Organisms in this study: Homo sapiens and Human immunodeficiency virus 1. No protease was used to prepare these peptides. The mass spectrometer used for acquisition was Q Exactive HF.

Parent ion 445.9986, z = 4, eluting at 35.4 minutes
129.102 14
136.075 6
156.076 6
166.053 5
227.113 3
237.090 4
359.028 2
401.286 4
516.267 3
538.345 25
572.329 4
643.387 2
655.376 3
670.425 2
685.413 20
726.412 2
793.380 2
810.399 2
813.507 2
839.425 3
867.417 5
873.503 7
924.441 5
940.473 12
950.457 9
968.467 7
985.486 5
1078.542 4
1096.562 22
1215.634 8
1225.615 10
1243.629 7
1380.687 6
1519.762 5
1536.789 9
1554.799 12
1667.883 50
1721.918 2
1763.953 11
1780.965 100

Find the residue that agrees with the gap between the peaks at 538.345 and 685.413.
Gap: 147.068 | Match: phenylalanine (F) | Residue mass: 147.068

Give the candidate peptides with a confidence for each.
RRGYYNGTKFHRII, probability 0.99

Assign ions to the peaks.
Imm-Y 136.075
y3 401.286
b4-NH3 516.267
y4 538.345
y5 685.413
b6 810.399
y6 813.507
a7 839.425
b7 867.417
a8 940.473
b8-H2O 950.457
b8 968.467
b9-H2O 1078.542
b9 1096.562
a10 1215.634
b10-H2O 1225.615
b10 1243.629
b11 1380.687
b12-NH3 1519.762
b12 1536.789
precursor 1780.965